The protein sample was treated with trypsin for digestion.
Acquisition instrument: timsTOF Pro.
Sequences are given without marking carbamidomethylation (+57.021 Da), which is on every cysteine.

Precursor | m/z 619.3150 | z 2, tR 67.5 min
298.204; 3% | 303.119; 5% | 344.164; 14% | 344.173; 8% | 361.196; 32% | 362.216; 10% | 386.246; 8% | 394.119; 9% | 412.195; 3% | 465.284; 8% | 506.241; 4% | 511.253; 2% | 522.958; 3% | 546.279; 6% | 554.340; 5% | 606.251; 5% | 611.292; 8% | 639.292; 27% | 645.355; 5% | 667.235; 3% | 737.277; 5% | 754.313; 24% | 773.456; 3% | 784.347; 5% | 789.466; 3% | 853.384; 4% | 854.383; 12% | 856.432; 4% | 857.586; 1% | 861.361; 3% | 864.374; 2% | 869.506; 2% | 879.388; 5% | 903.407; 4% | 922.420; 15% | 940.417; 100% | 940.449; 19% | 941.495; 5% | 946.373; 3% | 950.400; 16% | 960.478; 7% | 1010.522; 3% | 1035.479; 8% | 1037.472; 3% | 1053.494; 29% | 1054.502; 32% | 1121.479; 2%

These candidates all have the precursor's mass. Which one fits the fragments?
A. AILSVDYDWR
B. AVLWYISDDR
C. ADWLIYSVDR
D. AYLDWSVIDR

A.

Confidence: confident, 99%
Fragment assignments: 940.417 [y7], 361.196 [y2], 1054.502 [y8 isotope], 1053.494 [y8], 639.292 [y4], 754.313 [y5], 922.420 [y7-H2O], 1035.479 [y8-H2O], 344.173 [y2-NH3], 737.277 [y5-NH3], 853.384 [y6]